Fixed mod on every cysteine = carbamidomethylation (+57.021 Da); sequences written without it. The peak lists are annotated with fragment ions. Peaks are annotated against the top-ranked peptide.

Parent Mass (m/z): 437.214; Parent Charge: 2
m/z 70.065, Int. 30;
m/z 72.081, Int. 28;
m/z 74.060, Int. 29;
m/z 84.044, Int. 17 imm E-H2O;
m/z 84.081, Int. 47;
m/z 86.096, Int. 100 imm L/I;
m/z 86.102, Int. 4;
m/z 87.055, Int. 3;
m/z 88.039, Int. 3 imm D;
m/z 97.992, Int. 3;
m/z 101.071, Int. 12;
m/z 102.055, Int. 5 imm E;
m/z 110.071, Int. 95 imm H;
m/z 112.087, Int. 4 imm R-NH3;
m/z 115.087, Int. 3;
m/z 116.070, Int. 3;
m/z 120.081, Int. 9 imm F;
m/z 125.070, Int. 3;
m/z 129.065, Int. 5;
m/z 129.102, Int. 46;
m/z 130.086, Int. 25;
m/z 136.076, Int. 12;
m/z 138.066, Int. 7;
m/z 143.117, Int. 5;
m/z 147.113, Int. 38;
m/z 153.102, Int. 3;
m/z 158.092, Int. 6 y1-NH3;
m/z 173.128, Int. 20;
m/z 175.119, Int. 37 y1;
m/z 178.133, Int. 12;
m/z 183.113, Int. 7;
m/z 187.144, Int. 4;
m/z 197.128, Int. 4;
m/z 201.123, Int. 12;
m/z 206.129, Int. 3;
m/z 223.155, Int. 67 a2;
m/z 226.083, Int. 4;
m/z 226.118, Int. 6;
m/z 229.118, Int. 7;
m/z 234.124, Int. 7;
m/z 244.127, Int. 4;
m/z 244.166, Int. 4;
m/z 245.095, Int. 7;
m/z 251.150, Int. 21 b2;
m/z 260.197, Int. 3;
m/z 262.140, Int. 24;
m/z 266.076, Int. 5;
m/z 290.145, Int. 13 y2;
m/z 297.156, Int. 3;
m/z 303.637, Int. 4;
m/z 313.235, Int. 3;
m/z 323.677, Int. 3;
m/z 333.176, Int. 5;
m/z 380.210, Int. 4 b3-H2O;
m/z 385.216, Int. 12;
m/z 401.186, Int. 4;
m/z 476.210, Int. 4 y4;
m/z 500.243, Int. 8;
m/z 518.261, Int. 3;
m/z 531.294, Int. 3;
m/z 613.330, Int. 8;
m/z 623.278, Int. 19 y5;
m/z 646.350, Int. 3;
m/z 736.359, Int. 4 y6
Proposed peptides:
1) HIFGEDR	very high
Mods: none; Formula: C38H56N12O12; Calculated mass: 872.4141 Da; Matched intensity: 45%; Bonds covered: 5 of 6; Protein match: Centriole and centriolar satellite protein OFD1 (OFD1, O75665); Position in protein: 690-696; Organism: Homo sapiens; Residues the ladder does not order: G4-E5

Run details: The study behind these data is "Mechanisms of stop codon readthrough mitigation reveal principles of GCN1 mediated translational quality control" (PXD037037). Species listed for the study: Caenorhabditis elegans and Homo sapiens. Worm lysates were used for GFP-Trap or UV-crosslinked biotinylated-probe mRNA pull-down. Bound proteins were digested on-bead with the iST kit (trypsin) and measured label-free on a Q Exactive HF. The protease here was trypsin. MS/MS on Q Exactive HF, fragmentation by HCD.